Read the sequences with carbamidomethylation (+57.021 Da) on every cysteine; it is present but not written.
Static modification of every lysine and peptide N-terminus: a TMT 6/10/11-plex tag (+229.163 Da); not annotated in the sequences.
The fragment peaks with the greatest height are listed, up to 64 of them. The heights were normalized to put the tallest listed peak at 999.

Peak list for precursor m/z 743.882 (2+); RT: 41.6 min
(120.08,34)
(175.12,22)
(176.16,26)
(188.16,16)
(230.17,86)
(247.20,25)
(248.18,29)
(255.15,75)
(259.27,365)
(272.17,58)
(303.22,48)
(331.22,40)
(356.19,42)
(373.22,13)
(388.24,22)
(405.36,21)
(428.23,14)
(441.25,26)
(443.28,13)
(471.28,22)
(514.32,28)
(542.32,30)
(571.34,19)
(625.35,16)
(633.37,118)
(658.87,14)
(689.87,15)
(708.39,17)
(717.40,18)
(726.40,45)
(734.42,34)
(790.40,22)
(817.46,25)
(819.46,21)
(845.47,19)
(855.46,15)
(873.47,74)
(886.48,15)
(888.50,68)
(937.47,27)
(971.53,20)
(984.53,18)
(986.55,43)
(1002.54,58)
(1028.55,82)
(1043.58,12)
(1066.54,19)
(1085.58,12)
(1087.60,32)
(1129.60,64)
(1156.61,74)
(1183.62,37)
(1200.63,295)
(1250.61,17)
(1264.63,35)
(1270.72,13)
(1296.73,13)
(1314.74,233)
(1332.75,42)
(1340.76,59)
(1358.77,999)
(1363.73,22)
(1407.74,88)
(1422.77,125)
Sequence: TGM(ox)AM(ox)TFITPR - 90%
Bond coverage: 7 of 10 | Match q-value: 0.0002 | Protein's organism: Bacillus subtilis | Measured neutral mass: 1485.749 Da
Identified fragments:
- y5, 633.37
- whole tag, 230.17
- y2-NH3, 255.15
- y8-CH4SO, 888.50
- y2, 272.17
- a1, 303.22
- y3-NH3, 356.19
- b1, 331.22
- y6, 734.42
- F immonium, 120.08
- b4-CH4SO, 542.32
- b7-CH4SO, 937.47
- y7-CH4SO, 817.46
- b3-CH4SO, 471.28
- y1, 175.12
- b6-CH4SO, 790.40
- b2, 388.24
- y6-NH3, 717.40
- y3, 373.22

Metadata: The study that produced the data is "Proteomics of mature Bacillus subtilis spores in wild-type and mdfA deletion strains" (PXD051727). Sample from Bacillus subtilis PY79. Conditions of this sample: strain: PY79; material: mature spores; extract: high pH reversed-phase peptide fraction; fraction: 7. Cleaved with trypsin. Instrument = Orbitrap Fusion.